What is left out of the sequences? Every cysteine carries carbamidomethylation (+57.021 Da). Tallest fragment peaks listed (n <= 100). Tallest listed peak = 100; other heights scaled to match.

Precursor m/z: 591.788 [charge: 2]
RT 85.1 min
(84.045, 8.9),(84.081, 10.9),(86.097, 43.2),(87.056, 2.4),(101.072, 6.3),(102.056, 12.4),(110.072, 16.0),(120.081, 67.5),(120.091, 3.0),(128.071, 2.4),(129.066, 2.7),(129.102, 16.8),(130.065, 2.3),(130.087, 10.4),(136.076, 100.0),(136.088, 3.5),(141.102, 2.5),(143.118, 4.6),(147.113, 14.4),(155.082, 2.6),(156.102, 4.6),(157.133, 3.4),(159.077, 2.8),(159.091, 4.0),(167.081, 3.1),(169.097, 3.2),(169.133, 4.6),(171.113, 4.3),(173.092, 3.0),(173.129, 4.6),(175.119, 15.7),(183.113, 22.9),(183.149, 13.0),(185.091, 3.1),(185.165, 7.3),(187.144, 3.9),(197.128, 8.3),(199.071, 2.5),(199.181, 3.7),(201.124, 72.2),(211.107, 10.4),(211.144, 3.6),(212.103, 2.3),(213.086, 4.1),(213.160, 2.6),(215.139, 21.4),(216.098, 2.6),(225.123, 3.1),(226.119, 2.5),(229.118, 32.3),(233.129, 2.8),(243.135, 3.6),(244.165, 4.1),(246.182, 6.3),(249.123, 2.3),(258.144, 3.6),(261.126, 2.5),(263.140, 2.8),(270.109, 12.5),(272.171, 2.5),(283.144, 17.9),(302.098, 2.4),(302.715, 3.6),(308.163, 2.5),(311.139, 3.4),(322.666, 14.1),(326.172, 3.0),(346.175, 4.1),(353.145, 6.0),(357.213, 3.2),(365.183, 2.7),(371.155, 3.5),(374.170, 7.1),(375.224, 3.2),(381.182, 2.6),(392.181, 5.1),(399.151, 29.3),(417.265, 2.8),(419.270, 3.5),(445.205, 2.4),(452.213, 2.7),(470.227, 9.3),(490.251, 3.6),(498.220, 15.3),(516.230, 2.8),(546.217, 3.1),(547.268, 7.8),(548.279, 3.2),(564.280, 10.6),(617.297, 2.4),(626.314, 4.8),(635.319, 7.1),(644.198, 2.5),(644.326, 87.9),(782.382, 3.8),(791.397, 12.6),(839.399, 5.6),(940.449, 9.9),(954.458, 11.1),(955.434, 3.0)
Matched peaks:
147.113,y(1) +K
246.182,y(2) +V
375.224,y(3) +E
490.251,y(4) +D
547.268,y(5) +G
644.326,y(6) +P
322.666,y(6)^2
791.397,y(7) +F
954.458,y(8) +Y
229.118,b(2) +EV
392.181,b(3) +Y
129.102,y(1)-H2O
130.087,y(1)-NH3
357.213,y(3)-H2O
626.314,y(6)-H2O
211.107,b(2)-H2O
374.170,b(3)-H2O
102.056,a(1)
201.124,a(2)
155.082,int(PG)
263.140,int(VY)
270.109,int(PGD)
283.144,int(YF-CO)
302.098,int(GDE)
311.139,int(YF)
399.151,int(PGDE)
498.220,int(PGDEV)
84.045,Imm-E-H2O
84.081,Imm-K-NH3
120.081,Imm-F
136.076,Imm-Y
Best hit: EVYFPGDEVK
Certainty: very strong
PTMs: none
Molecular formula: C55H79N11O18
Intensity explained: 62%
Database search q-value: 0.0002
Order taken from the database: E1-V2

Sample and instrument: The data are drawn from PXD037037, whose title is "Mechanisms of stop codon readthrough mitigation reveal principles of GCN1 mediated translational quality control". The study covers Caenorhabditis elegans and Homo sapiens. Protease for the digest: trypsin. The peptide ions were fragmented by HCD; the mass spectrometer was Q Exactive HF.